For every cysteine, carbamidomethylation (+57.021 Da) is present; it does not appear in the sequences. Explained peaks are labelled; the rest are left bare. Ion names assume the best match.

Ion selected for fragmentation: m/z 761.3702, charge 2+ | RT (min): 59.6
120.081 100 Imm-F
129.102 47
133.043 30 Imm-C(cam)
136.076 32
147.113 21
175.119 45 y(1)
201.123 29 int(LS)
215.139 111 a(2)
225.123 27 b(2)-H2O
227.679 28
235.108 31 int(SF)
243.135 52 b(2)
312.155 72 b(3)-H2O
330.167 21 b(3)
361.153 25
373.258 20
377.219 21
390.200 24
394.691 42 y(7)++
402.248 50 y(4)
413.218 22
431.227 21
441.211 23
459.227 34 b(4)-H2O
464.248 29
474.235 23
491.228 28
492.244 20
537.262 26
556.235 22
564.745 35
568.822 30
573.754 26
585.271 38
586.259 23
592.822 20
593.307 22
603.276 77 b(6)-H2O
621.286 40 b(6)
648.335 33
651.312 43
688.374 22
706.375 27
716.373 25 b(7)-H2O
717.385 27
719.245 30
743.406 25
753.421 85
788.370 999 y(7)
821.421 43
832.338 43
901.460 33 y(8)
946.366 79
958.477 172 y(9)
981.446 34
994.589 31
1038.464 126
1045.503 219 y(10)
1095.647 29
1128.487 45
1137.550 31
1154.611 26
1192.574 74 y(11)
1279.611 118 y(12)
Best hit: ELSFSGIPCEGGLR (0.99)
Mods: only the fixed ones | Elemental formula: C65H104N18O22S | Error: -2.3 ppm | Backbone bonds with an ion: 8 of 13 | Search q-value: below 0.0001 | From protein: TBC1 domain family member 13 (TBC1D13, Q9NVG8) | Measured neutral mass: 1520.726 Da | Order not fixed by the main ion series: E1-L2, P8-E10, G11-L13

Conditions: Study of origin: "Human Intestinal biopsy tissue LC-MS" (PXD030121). The sample material stems from Homo sapiens. Biopsy ground in liquid nitrogen, TCA/acetone precipitation, urea solubilisation, reduction/alkylation, trypsin digestion; EASY-nLC 1200 nanoflow LC, Orbitrap Exploris 480, label-free. Recorded for this sample: material: colon biopsy tissue; clinical group: severe ulcerative colitis; treatment: none (no infliximab history). The sample was digested using trypsin. Which instrument and fragmentation? Orbitrap Exploris 480 and HCD.